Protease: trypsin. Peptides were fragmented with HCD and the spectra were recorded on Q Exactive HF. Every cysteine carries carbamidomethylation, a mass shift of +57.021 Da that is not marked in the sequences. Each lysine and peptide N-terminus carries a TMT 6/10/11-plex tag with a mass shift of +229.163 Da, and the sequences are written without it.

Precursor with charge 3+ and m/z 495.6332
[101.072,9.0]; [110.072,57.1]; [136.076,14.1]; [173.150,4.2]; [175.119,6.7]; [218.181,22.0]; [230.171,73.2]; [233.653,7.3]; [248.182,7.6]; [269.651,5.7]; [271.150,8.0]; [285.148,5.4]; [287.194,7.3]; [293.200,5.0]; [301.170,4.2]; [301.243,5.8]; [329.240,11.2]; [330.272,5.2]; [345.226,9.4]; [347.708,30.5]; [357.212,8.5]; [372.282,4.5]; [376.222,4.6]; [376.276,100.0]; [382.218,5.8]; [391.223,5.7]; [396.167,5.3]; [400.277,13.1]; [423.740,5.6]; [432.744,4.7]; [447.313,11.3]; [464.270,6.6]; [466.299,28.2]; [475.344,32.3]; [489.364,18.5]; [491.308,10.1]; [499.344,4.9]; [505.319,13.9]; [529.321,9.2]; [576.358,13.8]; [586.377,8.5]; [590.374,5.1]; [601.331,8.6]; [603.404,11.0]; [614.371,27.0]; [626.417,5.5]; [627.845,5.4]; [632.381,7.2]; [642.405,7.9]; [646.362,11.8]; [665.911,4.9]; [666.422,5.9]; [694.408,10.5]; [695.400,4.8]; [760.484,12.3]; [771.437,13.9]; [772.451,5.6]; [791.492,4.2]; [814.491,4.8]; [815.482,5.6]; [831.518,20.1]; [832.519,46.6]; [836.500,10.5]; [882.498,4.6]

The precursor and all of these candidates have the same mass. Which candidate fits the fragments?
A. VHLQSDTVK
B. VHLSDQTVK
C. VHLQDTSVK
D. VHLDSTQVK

D, sequence VHLDSTQVK.

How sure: 0.99
Peak annotations:
376.276 y1
475.344 y2
603.404 y3
791.492 y5
329.240 b1
466.299 b2
233.653 b2(2+)
694.408 b4
347.708 b4(2+)
391.223 b5(2+)
882.498 b6
586.377 y3-NH3
382.218 b5-H2O(2+)
432.744 b6-H2O(2+)
301.243 a1
101.072 Q immonium
110.072 H immonium
230.171 intact tag